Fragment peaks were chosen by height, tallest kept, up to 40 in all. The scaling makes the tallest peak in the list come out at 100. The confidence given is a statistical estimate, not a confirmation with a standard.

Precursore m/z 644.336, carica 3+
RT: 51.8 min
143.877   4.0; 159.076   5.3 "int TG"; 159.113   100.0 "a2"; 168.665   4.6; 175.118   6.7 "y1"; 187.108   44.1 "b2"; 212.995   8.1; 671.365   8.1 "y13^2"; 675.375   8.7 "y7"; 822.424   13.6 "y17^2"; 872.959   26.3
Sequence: SVTGSGTPGQRLDSAIATGR, 0.90
Mods: none
Molecular formula: C78H135N27O30
Monoisotopic mass: 1929.9868 Da
Explained intensity: 81%
Bonds covered: 5 of 19
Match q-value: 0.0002
Neutral mass: 1929.986 Da
Stretches of unproven order: S1-V2, G4-T7, P8-D13, S14-G19

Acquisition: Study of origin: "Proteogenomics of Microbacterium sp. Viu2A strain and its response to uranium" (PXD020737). The sample was obtained from Microbacterium sp. Proteins separated briefly by SDS-PAGE, excised as polyacrylamide bands, trypsin-digested; peptides analysed by nanoLC-MS/MS on a Q Exactive HF with a 180-min gradient. Sample conditions: strain: Viu2A. Digested with trypsin. Acquired on Q Exactive HF.